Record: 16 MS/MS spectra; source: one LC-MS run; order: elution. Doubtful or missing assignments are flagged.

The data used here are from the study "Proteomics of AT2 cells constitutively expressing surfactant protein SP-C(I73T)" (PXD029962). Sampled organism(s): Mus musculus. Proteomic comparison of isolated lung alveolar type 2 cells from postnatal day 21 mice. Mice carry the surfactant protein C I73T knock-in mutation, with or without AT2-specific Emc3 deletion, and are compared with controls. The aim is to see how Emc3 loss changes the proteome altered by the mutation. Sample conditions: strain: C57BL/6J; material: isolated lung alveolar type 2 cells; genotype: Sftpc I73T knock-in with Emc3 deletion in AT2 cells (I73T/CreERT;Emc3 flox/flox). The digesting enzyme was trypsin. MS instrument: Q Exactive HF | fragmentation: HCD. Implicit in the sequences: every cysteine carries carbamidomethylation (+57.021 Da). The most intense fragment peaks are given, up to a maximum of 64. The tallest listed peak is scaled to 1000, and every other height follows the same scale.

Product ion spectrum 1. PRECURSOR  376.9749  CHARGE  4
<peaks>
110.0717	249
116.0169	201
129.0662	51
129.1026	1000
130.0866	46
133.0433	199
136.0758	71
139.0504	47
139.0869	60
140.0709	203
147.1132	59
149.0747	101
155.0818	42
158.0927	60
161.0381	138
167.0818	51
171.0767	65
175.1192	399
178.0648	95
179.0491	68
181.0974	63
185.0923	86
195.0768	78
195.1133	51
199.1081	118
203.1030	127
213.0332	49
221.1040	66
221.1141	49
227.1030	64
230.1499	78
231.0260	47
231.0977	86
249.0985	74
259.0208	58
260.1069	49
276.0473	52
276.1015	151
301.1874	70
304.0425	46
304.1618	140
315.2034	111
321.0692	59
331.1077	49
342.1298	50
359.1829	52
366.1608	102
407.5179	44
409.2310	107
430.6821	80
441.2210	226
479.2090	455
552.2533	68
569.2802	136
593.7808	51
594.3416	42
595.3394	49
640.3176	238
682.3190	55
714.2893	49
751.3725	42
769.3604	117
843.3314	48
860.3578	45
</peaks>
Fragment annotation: no assignments
Proposed peptides: no peptide assigned

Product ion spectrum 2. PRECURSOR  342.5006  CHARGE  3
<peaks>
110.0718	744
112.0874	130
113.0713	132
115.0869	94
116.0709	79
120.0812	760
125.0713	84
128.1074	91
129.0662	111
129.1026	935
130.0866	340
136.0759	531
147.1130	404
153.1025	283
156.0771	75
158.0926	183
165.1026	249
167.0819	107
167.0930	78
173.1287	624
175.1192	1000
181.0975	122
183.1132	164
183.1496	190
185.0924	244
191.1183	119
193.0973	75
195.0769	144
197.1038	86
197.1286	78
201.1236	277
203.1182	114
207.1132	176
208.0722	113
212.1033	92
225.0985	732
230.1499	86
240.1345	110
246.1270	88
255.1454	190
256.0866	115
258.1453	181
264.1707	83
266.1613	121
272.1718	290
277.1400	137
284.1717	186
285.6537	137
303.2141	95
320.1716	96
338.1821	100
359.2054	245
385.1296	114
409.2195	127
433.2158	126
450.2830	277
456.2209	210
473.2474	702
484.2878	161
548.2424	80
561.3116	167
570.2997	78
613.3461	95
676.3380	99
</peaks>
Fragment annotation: no assignments
Proposed peptides: unknown

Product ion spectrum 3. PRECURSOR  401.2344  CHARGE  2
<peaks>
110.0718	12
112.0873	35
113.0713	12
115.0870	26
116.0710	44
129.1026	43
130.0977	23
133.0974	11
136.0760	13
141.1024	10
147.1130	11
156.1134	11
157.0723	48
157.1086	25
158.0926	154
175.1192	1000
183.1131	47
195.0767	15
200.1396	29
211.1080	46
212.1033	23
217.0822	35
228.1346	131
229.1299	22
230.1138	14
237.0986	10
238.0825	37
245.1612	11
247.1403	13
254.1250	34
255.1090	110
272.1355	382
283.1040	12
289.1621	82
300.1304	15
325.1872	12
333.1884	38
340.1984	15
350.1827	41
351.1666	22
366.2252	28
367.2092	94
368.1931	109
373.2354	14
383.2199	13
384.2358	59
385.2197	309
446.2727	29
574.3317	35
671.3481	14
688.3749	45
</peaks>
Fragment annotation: 175.1192 y1 +R, 333.1884 y3 +SA, 446.2727 y4 +L, 574.3317 y5 +Q, 688.3749 y6 +N, 228.1346 b2 +IN, 157.1086 y1-18, 158.0926 y1-17, 229.1299 y2-17, 671.3481 y6-17, 211.1080 b2-17, 200.1396 a2, 112.0873 immonium R-17
Proposed peptides:
#1 INQLSAR	80%

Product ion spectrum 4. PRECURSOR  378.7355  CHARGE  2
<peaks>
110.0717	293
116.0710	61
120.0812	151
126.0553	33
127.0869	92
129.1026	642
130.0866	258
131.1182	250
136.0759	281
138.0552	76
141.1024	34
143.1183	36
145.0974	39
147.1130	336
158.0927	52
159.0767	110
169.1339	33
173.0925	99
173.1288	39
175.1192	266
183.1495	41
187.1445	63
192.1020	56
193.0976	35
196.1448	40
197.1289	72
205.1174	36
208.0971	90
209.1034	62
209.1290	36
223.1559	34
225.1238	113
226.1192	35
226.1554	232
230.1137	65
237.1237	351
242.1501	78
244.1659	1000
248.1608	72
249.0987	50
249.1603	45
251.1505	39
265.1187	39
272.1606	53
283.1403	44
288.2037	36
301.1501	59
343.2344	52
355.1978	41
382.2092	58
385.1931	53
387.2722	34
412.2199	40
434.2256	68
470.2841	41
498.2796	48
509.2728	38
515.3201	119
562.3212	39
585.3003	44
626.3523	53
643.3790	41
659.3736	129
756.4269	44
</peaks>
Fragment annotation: 147.1130 y1 +K, 244.1659 y2 +P, 343.2344 y3 +V, 515.3201 y5 +TA, 643.3790 y6 +Q, 242.1501 b2 +LQ, 129.1026 y1-18, 130.0866 y1-17, 226.1554 y2-18, 249.1603 y5-18^2, 626.3523 y6-17, 225.1238 b2-17, 272.1606 internal TAV, 283.1403 internal QTA-18, 301.1501 internal QTA
Proposed peptides:
#1 LQTAVPK	75%

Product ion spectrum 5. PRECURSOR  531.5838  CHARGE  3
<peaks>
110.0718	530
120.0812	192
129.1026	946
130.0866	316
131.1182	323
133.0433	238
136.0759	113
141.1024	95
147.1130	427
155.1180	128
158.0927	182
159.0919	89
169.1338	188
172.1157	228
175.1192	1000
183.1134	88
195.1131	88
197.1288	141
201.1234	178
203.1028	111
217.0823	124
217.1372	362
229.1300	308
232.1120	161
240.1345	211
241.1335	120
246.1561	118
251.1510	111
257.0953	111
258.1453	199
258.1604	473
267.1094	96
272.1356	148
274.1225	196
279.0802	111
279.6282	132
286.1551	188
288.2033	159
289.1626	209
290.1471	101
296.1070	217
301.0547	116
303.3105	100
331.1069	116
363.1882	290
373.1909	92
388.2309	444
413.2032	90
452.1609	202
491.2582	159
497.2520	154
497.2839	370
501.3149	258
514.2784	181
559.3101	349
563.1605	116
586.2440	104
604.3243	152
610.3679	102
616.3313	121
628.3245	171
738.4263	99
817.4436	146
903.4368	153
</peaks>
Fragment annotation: no assignments
Proposed peptides: unassigned

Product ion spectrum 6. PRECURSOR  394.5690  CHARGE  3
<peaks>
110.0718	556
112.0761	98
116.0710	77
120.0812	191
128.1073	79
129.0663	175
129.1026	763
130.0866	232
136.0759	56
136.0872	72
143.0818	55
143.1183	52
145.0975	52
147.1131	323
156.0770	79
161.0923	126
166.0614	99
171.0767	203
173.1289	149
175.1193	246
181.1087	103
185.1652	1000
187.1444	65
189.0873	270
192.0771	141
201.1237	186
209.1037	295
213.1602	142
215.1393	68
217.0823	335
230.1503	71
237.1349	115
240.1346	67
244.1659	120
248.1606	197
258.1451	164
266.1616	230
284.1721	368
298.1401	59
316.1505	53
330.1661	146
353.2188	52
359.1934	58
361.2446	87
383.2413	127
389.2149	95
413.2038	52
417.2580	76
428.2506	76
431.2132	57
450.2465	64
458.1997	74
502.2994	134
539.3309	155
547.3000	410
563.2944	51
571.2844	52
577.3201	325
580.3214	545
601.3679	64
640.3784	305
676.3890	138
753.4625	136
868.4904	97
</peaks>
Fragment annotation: no assignments
Proposed peptides: unknown

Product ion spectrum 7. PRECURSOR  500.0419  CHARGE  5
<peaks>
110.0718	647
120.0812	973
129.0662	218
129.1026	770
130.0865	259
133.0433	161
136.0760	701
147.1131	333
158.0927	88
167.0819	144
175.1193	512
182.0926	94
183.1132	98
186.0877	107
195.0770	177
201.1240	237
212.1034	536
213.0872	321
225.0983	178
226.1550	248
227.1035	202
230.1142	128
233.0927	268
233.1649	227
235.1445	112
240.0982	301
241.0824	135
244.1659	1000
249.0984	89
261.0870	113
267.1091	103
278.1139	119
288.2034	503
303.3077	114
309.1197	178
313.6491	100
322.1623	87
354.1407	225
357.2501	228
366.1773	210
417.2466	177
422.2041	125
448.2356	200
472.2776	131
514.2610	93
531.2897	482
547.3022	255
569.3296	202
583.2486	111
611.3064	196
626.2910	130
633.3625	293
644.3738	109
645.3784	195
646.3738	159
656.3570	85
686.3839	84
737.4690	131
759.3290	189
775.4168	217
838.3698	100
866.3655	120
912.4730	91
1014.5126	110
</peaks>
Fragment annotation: no assignments
Proposed peptides: none found

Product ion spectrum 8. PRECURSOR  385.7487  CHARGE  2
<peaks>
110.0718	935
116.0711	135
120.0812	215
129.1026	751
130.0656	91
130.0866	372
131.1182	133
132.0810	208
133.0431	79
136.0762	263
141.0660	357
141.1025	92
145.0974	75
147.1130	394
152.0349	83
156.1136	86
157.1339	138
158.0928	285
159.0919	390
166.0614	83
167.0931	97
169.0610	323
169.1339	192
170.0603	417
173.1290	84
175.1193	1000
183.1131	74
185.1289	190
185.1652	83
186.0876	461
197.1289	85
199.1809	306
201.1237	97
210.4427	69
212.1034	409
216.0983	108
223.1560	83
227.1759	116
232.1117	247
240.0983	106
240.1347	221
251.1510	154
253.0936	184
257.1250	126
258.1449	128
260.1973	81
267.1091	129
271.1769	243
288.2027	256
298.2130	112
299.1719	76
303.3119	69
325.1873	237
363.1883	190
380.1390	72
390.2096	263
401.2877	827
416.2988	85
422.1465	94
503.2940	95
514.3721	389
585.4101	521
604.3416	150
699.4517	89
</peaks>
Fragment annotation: 175.1193 y1 +R, 288.2027 y2 +I, 401.2877 y3 +L, 514.3721 y4 +L, 585.4101 y5 +A, 699.4517 y6 +N, 186.0876 b2 +AN, 257.1250 b3 +A, 271.1769 y2-17, 169.0610 b2-17, 240.0983 b3-17, 158.0928 a2, 298.2130 internal ALL, 299.1719 internal NAL
Proposed peptides:
#1 ANALLIR	95%
Modified residues: none
Share of listed intensity explained: 33%
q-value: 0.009

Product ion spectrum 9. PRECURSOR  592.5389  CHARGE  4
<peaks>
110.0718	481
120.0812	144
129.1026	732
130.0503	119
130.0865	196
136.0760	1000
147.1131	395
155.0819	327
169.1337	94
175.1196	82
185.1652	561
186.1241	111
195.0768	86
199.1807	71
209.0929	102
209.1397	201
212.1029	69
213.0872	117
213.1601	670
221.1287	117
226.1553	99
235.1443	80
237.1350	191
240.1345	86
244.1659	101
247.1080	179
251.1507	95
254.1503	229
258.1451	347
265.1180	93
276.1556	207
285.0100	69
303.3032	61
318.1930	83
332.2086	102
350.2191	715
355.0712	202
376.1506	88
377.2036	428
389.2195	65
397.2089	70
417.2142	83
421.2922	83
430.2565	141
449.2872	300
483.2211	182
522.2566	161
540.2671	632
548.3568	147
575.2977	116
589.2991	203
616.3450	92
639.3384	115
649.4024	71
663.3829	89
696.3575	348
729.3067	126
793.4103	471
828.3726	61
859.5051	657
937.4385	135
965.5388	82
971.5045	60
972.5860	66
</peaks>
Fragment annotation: no assignments
Proposed peptides: none found

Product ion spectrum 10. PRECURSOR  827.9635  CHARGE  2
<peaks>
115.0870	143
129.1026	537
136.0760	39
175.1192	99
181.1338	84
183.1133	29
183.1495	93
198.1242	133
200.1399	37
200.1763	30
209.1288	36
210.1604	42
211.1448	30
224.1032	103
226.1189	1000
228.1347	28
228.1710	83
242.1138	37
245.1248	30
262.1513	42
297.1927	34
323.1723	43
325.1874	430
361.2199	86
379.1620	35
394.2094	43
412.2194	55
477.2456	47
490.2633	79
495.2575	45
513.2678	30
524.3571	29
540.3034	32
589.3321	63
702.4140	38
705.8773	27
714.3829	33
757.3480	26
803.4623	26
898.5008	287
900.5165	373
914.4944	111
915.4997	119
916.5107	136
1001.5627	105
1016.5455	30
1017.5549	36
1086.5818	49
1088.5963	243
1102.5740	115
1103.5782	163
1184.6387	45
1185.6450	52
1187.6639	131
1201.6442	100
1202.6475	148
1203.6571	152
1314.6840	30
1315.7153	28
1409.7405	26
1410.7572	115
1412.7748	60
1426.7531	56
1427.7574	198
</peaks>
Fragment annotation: no assignments
Proposed peptides: no peptide assigned

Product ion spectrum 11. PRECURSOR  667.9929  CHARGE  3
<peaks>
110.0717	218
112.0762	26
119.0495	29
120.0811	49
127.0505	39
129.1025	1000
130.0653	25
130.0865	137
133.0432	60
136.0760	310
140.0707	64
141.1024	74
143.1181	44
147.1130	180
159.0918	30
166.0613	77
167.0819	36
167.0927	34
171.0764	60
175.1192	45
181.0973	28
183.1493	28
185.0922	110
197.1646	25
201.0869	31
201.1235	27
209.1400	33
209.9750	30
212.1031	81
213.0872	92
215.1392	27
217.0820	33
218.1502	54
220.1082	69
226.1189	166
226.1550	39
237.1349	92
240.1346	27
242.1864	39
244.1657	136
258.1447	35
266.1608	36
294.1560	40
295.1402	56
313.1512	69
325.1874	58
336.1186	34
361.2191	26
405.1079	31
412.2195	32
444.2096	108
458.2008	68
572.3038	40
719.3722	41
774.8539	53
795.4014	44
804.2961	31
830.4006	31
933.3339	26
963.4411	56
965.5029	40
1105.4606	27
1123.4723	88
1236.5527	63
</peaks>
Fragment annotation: no assignments
Proposed peptides: none found

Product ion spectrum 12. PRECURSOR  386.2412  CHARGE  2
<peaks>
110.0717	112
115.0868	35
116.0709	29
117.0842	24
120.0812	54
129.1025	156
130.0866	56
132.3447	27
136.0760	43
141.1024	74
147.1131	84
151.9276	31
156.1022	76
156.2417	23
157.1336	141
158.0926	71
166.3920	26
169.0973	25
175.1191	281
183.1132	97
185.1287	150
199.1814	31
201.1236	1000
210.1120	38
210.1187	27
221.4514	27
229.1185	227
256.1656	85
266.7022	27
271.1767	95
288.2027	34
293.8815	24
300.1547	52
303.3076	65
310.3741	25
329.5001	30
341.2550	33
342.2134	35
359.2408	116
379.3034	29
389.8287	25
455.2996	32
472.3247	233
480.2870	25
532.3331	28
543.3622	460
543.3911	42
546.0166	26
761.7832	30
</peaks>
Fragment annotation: 175.1191 y1 +R, 288.2027 y2 +I, 359.2408 y3 +A, 472.3247 y4 +L, 543.3622 y5 +A, 229.1185 b2 +DL, 300.1547 b3 +A, 158.0926 y1-17, 271.1767 y2-17, 342.2134 y3-17, 455.2996 y4-17, 201.1236 a2, 157.1336 internal LA-28, 185.1287 internal LA, 256.1656 internal ALA
Proposed peptides:
#1 DLALAIR	80%

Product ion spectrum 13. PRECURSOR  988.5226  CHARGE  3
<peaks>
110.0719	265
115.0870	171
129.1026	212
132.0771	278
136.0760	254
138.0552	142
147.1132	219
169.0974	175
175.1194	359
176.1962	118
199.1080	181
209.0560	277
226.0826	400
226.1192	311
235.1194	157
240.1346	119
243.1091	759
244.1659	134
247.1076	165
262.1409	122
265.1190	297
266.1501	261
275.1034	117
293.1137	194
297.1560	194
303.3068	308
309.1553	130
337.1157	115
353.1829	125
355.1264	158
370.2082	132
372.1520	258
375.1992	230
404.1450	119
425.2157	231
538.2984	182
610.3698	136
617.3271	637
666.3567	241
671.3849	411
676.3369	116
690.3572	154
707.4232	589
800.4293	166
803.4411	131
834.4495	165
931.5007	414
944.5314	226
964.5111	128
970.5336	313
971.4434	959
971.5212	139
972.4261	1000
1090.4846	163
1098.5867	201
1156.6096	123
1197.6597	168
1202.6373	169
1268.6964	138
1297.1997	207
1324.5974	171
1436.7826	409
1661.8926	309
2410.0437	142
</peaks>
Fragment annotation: 147.1132 y1 +K, 671.3849 y6, 800.4293 y7 +E, 970.5336 y9 +GL, 1098.5867 y10 +Q, 1197.6597 y11 +V, 1268.6964 y12 +A, 1436.7826 y14 +PA, 1661.8926 y16 +PQ, 243.1091 b2 +NQ, 372.1520 b3 +E, 129.1026 y1-18, 226.0826 b2-17, 355.1264 b3-17, 240.1346 internal APA, 266.1501 internal PPA, 297.1560 internal PAQ, 370.2082 internal QQL, 425.2157 internal PAQQ, 538.2984 internal PAQQL, 666.3567 internal PAQQLQ
Proposed peptides:
#1 NQEPPAPAQQLQPQPAAVQGLEPARAEK	90%
Modified residues: none
Share of listed intensity explained: 34%
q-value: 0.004
Source protein: Putative divalent cation/proton antiporter TMEM165 (Tmem165, P52875)
Residues: 43-70

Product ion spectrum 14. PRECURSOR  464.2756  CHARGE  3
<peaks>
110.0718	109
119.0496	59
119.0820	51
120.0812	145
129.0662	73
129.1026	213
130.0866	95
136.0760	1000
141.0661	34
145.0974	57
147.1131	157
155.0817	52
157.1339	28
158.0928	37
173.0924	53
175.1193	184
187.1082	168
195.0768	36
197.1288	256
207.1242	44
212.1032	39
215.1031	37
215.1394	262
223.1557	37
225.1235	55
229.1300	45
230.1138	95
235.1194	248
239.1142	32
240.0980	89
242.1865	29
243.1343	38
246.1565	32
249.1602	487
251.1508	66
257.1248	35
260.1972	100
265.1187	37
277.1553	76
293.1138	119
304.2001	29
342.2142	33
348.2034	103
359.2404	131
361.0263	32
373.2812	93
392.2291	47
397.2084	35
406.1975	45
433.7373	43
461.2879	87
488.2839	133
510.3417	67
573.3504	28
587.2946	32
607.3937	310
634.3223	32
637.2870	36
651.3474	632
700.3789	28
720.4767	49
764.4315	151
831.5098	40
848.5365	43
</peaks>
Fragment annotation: 147.1131 y1 +K, 260.1972 y2 +L, 373.2812 y3 +L, 510.3417 y4 +H, 607.3937 y5 +P, 304.2001 y5^2, 720.4767 y6 +L, 848.5365 y7 +Q, 243.1343 b2 +EL, 129.1026 y1-18, 130.0866 y1-17, 242.1865 y2-18, 831.5098 y7-17, 225.1235 b2-18, 397.2084 b4-18, 215.1394 a2, 348.2034 internal LPH, 461.2879 internal LPHL, 110.0718 immonium H
Proposed peptides:
#1 ELATQQLPHLLK	99%
Modified residues: none
Share of listed intensity explained: 27%
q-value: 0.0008
Source protein: Protein S100-A13 (S100a13, P97352)
Residues: 40-51
Probable co-eluting peptide: YLYEIAR (2+, m/z 464.25): 175.1193 y1, 246.1565 y2, 277.1553 b2, 359.2404 y3, 488.2839 y4, 651.3474 y5, 764.4315 y6

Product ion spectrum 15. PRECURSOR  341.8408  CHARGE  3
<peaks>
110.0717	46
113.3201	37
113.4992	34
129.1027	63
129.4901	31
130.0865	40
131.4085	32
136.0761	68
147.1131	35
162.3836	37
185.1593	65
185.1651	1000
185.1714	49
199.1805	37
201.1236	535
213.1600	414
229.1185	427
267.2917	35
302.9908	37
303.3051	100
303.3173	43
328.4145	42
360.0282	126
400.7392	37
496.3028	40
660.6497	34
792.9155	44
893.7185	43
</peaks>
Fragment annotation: no assignments
Proposed peptides: unknown

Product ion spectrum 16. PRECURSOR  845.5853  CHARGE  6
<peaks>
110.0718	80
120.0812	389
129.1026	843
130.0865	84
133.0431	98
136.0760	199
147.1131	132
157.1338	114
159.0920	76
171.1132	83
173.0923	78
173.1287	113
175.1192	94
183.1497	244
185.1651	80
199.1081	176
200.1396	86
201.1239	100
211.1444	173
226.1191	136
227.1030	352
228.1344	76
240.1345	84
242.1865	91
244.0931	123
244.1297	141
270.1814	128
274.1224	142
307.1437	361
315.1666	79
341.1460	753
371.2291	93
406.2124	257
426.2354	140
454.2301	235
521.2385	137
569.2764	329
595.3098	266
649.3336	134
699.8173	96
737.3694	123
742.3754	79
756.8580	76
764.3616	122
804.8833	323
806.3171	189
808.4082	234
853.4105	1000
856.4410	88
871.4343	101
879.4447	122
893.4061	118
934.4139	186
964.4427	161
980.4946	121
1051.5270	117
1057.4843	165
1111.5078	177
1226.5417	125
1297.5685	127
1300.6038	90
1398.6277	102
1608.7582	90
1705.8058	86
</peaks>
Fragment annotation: no assignments
Proposed peptides: unknown